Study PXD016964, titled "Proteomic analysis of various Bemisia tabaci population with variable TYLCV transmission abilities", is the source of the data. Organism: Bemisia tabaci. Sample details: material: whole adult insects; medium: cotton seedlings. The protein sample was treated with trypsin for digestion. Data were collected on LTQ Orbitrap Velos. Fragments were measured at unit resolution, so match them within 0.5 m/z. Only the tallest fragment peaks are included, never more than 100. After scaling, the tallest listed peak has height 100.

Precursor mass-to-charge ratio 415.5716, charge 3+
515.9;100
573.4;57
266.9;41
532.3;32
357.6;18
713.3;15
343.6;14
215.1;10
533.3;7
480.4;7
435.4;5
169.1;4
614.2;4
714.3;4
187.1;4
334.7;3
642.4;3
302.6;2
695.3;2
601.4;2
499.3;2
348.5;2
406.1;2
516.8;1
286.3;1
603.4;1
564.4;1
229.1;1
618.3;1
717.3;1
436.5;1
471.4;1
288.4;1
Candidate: VDADKLAPFIR 99%
Mods: none
Elemental formula: C57H93N15O16
Intensity explained: 88%
Cleavages seen: 6 of 10
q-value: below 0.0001
Observed mass: 1243.693 Da
Peaks accounted for: 187.1: a_2, 215.1: b_2, 266.9: y_4^2+, 302.6: y_5^2+, 357.6: b_7^2+, 435.4: y_3, 436.5: y_3 isotope, 480.4: y_8^2+, 515.9: y_9^2+, 532.3: y_4, 533.3: y_4 isotope, 573.4: y_10^2+, 603.4: y_5, 642.4: b_6, 695.3: b_7-H2O, 713.3: b_7, 714.3: b_7 isotope